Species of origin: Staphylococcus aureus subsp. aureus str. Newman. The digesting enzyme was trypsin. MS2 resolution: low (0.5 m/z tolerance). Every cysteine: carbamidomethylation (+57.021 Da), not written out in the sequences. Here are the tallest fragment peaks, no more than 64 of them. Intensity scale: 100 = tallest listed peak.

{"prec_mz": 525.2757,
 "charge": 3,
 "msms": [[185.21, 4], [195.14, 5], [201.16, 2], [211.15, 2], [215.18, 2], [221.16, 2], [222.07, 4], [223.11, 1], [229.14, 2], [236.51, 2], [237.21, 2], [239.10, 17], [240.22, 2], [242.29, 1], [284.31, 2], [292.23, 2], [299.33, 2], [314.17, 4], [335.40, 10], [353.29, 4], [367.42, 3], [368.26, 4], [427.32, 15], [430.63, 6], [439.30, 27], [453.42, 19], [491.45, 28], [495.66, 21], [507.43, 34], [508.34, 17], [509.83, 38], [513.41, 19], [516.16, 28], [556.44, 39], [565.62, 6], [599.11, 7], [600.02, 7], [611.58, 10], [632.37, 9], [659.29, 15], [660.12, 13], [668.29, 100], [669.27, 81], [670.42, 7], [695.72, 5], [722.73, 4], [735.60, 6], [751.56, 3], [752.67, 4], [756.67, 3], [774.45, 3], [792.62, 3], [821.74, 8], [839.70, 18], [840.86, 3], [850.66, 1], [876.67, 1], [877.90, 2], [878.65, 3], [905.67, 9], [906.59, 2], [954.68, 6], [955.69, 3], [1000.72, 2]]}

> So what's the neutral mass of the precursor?
Multiplying (m/z − 1.00728) by 3 gives a neutral mass of 1572.805 Da.

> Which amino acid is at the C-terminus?
The residue is arginine (R).

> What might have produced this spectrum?
THNMK[+8.0142]DGIIELER[+10.0083]
Estimated confidence: very high, 99%
Competing matches: -

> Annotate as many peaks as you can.
ion	m/z
y1 +R[+10.0083]	185.21
y2 +E	314.17
y3 +L	427.32
y4 +E	556.44
y7 +GII	839.70
y8 +D	954.68
y10^2 +MK[+8.0142]	611.58
y11^2 +N	668.29
b2 +TH	239.10
b3 +N	353.29
b6 +MK[+8.0142]D	735.60
b6^2	368.26
b7 +G	792.62
b8 +I	905.67
b8^2	453.42
b9^2 +I	509.83
b12^2 +ELE	695.72
b7-H2O	774.45
a2	211.15
y5^2 or b3-H2O	335.40
y7 isotope	840.86
b8 isotope	906.59
y8 isotope	955.69